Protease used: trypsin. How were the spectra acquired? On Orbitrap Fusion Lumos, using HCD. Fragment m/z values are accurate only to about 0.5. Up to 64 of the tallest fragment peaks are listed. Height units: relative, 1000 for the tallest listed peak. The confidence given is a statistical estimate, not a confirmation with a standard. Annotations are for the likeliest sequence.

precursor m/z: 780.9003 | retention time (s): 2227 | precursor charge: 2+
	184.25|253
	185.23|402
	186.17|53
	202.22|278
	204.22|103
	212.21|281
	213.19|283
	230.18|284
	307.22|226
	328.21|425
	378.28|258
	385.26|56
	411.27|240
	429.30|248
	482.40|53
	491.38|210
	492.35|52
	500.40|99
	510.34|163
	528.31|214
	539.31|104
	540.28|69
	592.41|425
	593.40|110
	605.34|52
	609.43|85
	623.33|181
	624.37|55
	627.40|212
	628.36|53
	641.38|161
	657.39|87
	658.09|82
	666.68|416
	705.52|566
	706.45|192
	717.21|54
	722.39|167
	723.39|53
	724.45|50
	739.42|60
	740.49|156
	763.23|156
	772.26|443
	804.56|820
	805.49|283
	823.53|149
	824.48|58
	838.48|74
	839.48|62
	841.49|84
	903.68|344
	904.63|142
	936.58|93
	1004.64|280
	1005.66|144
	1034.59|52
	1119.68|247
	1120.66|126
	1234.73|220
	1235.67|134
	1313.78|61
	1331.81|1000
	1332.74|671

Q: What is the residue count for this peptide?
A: Residue count: 15.

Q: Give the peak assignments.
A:
- y2 +GK, 204.22
- y3 +C, 307.22
- y4 +A, 378.28
- y5 +L, 491.38
- y6 +T, 592.41
- y7 +L, 705.52
- y8 +V, 804.56
- y9 +V, 903.68
- y10 +T, 1004.64
- y11 +D, 1119.68
- y12 +D, 1234.73
- y13 +P, 1331.81
- y13^2, 666.68
- y14^2 +T, 717.21
- b2 +QT, 230.18
- y13-18, 1313.78
- y13-18^2, 657.39
- b2-18, 212.21
- b2-17, 213.19
- b5-18, 539.31
- b6-17, 641.38
- b7-18, 739.42
- b7-17, 740.49
- b8-18, 838.48
- a2, 202.22
- prec-18^2, 772.26
- y5 M+1, 492.35
- y6 M+1, 593.40
- y7 M+1, 706.45
- y8 M+1, 805.49
- y9 M+1, 904.63
- y10 M+1, 1005.66
- y11 M+1, 1120.66
- y12 M+1, 1235.67
- y13 M+1, 1332.74

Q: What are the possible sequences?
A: QTPDDTVVLTLACGK [near certain]

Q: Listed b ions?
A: b2.